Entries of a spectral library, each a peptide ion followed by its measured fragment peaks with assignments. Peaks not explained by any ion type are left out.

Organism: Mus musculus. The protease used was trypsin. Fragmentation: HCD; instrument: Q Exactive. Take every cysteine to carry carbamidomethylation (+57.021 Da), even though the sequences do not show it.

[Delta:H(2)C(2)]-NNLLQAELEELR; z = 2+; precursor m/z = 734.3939
[113.071,11] = a1+
[141.067,6] = b1+
[175.119,21] = y1+
[227.114,17] = a2+
[238.082,10] = b2-NH3+
[255.108,100] = b2+
[288.202,22] = y2+
[340.198,21] = a3+
[351.165,8] = b3-NH3+
[368.193,45] = b3+
[417.247,7] = y3+
[481.277,7] = b4+
[659.373,16] = y5+
[788.414,20] = y6+
[859.450,46] = y7+
[969.498,14] = y8-H2O+
[970.486,20] = y8-NH3+
[987.509,66] = y8+
[1100.594,63] = y9+
[1213.679,18] = y10+
How sure: 85%